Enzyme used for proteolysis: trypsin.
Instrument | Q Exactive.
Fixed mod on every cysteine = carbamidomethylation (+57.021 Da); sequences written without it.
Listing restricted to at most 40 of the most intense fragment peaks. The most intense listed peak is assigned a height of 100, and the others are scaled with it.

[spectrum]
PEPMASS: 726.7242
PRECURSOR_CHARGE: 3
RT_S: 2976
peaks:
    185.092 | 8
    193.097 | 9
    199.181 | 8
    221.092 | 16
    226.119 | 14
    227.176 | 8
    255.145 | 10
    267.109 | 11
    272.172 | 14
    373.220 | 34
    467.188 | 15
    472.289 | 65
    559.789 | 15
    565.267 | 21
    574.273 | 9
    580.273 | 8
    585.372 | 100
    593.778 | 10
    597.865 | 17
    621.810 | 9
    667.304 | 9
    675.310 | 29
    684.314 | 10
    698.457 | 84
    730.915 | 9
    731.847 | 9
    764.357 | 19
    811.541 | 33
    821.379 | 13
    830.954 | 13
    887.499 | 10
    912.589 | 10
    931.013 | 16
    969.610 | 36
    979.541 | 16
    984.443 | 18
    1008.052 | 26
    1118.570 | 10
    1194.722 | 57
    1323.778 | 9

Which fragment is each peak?
272.172 y2 +PR, 373.220 y3 +T, 472.289 y4 +V, 585.372 y5 +L, 698.457 y6 +L, 811.541 y7 +L, 912.589 y8 +T, 969.610 y9 +G, 1194.722 y11 +PQ, 597.865 y11++, 730.915 y13++ +HE, 830.954 y15++ +AE, 887.499 y16++ +L, 931.013 y17++ +S, 979.541 y18++ +P, 1008.052 y19++ +G, 221.092 b2 +YG, 984.443 b9, 684.314 b13++, 255.145 y2-NH3, 675.310 b13-H2O++, 731.847 b14-H2O++, 193.097 a2, 185.092 PS internal, 199.181 LL-CO internal, 226.119 PQ internal, 227.176 LL internal, 267.109 EH internal, 467.188 AEHE internal

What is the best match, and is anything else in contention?
YGPSLAEHEPQGTLLLVTPR
Conf.: confident
Other candidates: none

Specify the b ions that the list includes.
b2, b9 and b13.

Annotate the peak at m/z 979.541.
You are looking at y18++ at m/z 979.541, which corresponds to the last 18 residues (PSLAEHEPQGTLLLVTPR), charge 2+.

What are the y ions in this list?
y2, y3, y4, y5, y6, y7, y8, y9, y11, y13, y15, y16, y17, y18 and y19.

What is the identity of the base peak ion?
Peak m/z 585.372 -> y5: the last 5 residues (LVTPR), charge 1+.